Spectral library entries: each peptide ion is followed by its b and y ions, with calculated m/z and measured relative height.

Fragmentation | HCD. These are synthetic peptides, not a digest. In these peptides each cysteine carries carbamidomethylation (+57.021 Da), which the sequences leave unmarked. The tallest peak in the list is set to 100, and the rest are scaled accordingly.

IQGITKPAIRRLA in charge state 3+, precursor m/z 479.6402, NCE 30
(203.139,3) y2;
(242.150,9) b2;
(299.171,3) b3;
(398.761,2) y7++;
(462.809,2) y8++;
(513.333,12) y9++;
(569.875,5) y10++;
(598.385,100) y11++;
(662.415,28) y12++

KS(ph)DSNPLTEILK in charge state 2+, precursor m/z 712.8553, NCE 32
(147.113,52) y1;
(260.197,68) y2;
(296.101,10) b2;
(355.131,5) b6++;
(373.281,25) y3;
(407.258,3) y7++;
(411.128,5) b3;
(411.673,5) b7++;
(462.197,6) b8++;
(502.324,22) y4;
(526.718,2) b9++;
(583.260,3) b10++;
(603.371,38) y5;
(612.203,24) b5;
(716.455,6) y6;
(813.508,100) y7;
(822.339,10) b7;
(923.387,5) b8;
(927.551,16) y8;
(1014.583,25) y9;
(1052.430,24) b9;
(1129.610,35) y10;
(1165.514,19) b10;
(1278.598,8) b11;
(1296.608,13) y11

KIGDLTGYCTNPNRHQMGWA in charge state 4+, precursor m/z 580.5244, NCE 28
(242.186,3) b2;
(276.134,4) y2;
(314.687,4) b6++;
(333.156,2) y3;
(343.198,1) b7++;
(414.235,17) b4;
(464.196,3) y4;
(491.215,7) y12+++;
(527.319,44) b5;
(545.570,8) y13+++;
(548.759,20) y9++;
(564.577,2) y14+++;
(592.255,3) y5;
(598.260,5) y15+++;
(605.780,10) y10++;
(612.290,3) b11++;
(619.300,3) b16+++;
(628.366,13) b6;
(656.304,42) y11++;
(681.988,10) b18+++;
(685.388,44) b7;
(736.320,100) y12++;
(817.851,22) y13++;
(846.362,52) y14++;
(848.451,9) b8;
(864.418,3) b15++;
(896.886,4) y15++;
(1096.510,6) y9

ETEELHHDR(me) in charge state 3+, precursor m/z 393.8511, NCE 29
(189.135,53) y1;
(221.114,22) y3++;
(231.098,15) b2;
(289.643,82) y4++;
(304.162,27) y2;
(346.185,33) y5++;
(410.707,23) y6++;
(441.220,100) y3;
(475.228,33) y7++;
(525.752,11) y8++;
(578.279,38) y4;
(691.363,5) y5

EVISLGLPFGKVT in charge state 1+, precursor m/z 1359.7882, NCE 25
(404.250,1) y4;
(599.340,10) b6;
(648.372,100) y6;
(712.424,11) b7;
(761.456,7) y7;
(809.477,2) b8;
(818.477,20) y8;
(931.561,7) y9;
(956.545,4) b9;
(1013.567,2) b10;
(1018.593,14) y10;
(1131.677,6) y11;
(1141.662,13) b11;
(1230.746,1) y12;
(1240.730,61) b12

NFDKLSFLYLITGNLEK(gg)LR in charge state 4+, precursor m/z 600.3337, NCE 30
(175.119,23) y1;
(262.119,10) b2;
(265.674,3) y3++;
(288.203,22) y2;
(386.737,8) y5++;
(426.716,4) b7++;
(443.759,8) y6++;
(472.270,14) y7++;
(483.258,10) b8++;
(522.793,98) y8++;
(530.341,49) y3;
(564.790,10) b9++;
(579.336,73) y9++;
(618.325,8) b5;
(621.332,7) b10++;
(635.878,36) y10++;
(659.383,79) y4;
(705.357,14) b6;
(713.072,4) y17+++;
(717.409,30) y11++;
(728.398,6) b12++;
(772.468,35) y5;
(852.425,56) b7;
(870.472,5) b15++;
(886.510,20) y6;
(943.532,66) y7;
(965.509,60) b8;
(1044.580,100) y8;
(1128.572,35) b9;
(1157.664,23) y9;
(1241.656,9) b10

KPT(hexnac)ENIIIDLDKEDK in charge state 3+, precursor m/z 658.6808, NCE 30
(147.113,11) y1;
(226.155,14) b2;
(260.142,3) y4++;
(262.140,19) y2;
(374.198,9) y6++;
(391.182,11) y3;
(431.711,8) y7++;
(443.729,4) b6++;
(488.253,25) y8++;
(519.277,29) y4;
(544.795,6) y9++;
(634.304,20) y5;
(658.359,12) y11++;
(722.880,1) y12++;
(747.388,37) y6;
(773.368,17) b5;
(862.415,76) y7;
(975.499,100) y8;
(999.536,14) b7;
(1088.583,28) y9;
(1201.667,4) y10;
(1227.647,1) b9;
(1315.710,4) y11

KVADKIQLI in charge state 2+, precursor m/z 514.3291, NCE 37
(132.102,59) y1;
(228.171,29) b2;
(245.186,59) y2;
(299.208,18) b3;
(328.211,12) b6++;
(373.245,18) y3;
(392.240,12) b7++;
(414.235,100) b4;
(448.782,6) b8++;
(542.330,41) b5;
(614.424,12) y5;
(729.451,12) y6;
(783.472,35) b7;
(800.488,41) y7;
(896.556,6) b8;
(899.556,12) y8